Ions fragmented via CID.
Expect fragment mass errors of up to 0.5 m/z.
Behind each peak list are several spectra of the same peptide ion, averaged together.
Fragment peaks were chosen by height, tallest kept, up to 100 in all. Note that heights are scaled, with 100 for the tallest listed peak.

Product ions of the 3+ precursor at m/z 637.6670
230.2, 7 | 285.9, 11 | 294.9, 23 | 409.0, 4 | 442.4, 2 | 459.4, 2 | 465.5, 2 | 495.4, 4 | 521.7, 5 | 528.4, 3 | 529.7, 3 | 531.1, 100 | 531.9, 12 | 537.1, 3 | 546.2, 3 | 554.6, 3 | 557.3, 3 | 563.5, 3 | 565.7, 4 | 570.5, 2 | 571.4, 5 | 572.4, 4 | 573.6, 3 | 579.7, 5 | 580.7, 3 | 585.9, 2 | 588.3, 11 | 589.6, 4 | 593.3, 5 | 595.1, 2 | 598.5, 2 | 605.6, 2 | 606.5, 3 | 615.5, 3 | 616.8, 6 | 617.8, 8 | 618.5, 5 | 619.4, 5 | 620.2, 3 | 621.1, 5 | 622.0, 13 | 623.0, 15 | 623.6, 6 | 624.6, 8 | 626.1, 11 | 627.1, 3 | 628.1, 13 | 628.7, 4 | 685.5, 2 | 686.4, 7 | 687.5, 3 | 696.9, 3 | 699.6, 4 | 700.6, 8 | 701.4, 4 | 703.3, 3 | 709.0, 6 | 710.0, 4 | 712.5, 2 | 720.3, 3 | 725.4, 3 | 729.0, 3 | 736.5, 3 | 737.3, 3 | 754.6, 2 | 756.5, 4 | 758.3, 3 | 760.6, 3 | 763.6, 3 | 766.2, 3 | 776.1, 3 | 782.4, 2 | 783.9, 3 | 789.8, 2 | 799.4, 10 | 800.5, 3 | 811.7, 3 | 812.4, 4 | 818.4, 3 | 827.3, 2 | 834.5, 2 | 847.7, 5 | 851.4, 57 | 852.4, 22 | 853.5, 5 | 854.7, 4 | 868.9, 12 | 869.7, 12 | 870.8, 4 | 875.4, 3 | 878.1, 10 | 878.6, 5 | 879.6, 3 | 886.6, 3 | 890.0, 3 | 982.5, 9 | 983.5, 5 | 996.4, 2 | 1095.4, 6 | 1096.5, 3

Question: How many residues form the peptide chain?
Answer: Its length is 15 residues.

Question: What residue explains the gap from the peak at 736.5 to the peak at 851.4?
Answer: Spacing 114.9 -> aspartate (D), residue mass 115.0.

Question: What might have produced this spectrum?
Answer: {"Q(-17.03)LNRQLDMILDEQRR": "99%"}

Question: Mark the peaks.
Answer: y(4)^2+ 294.9, y(3) 459.4, y(8)^2+ 531.1, y(4) 588.3, y(5) 703.3, b(6) 736.5, y(6)-NH3 799.4, y(6)-NH3 iso1 800.5, b(7) 851.4, b(7) iso1 852.4, b(14)^2+ 868.9, b(8) 982.5, b(8) iso1 983.5

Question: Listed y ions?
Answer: y3, y4, y5 and y8.

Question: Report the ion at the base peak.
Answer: At m/z 531.1 the ion is y(8)^2+, which denotes the last 8 residues (MILDEQRR), charge 2+.

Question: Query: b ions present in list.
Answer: b6, b7, b8 and b14.